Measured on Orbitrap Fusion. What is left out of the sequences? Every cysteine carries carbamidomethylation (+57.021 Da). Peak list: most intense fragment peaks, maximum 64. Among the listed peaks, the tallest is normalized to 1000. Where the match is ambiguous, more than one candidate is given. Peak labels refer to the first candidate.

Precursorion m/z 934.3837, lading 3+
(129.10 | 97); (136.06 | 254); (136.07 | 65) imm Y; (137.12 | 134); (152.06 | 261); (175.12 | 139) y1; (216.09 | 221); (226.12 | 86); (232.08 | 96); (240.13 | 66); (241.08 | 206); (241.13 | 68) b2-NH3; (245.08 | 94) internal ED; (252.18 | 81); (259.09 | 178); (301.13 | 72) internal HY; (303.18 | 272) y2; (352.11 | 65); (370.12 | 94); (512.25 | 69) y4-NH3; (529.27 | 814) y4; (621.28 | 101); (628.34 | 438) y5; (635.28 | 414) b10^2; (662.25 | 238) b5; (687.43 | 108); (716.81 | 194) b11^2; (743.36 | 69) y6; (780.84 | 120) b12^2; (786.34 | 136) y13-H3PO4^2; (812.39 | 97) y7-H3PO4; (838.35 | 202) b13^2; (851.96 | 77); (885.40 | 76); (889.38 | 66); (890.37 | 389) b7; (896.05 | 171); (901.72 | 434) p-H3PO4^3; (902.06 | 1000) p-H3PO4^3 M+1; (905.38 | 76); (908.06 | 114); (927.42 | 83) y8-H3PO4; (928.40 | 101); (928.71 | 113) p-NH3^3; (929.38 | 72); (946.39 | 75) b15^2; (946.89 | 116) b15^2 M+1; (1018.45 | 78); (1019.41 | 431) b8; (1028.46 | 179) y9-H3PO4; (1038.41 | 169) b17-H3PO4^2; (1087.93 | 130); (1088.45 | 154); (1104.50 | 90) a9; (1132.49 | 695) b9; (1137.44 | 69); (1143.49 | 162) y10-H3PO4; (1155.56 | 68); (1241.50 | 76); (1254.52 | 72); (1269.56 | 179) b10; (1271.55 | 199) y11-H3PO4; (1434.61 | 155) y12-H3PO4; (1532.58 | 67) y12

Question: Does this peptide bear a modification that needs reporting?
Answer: Yes: phosphorylation on S16.

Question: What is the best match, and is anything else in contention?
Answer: TRCEDLDELHYQDTDS[Phospho]DVPEQR, confident, 98%

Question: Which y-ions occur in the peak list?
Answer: y1, y2, y4, y5, y6 and y12.

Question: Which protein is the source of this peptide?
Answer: Myb-related protein B (MYBL2, P10244), residues 5 to 26.

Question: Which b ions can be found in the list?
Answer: b5, b7, b8, b9, b10, b11, b12, b13 and b15.

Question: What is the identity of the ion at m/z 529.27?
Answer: At m/z 529.27 the ion is y4, which denotes the last 4 residues (PEQR), charge 1+.